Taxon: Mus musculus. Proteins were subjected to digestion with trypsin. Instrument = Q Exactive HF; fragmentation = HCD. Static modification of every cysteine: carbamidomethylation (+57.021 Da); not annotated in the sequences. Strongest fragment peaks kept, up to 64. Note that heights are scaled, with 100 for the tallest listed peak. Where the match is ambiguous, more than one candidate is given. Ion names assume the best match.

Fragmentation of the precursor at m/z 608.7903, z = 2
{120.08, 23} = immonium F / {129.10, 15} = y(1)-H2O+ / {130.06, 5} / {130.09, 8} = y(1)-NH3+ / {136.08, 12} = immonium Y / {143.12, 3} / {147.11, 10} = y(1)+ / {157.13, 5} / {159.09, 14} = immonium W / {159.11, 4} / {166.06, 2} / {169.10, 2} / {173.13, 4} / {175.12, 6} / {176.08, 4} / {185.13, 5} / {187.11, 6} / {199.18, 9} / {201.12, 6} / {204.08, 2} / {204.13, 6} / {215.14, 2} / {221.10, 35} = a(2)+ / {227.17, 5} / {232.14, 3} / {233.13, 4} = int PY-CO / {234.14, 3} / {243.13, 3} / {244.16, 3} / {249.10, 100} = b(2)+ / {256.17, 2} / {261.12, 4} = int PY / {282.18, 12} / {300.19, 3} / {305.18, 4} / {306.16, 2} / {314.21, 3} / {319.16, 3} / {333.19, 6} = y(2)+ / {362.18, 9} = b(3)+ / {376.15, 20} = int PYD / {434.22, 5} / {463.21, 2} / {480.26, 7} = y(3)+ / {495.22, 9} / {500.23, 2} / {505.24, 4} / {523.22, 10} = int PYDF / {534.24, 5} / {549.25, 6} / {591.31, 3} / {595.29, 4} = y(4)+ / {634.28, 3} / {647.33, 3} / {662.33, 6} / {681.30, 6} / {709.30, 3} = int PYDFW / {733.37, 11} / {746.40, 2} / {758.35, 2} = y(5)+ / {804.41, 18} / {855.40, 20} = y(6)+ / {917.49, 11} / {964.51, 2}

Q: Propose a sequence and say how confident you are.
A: {"[Gln->pyro-Glu]-QHIPYDFWK": "99%"}
Likely also present: VSILAAIDEASK (2+, m/z 608.84): 187.11 b(2)+, 234.14 y(2)+, 300.19 b(3)+, 305.18 y(3)+, 434.22 y(4)+, 549.25 y(5)+, 662.33 y(6)+, 733.37 y(7)+, 804.41 y(8)+, 917.49 y(9)+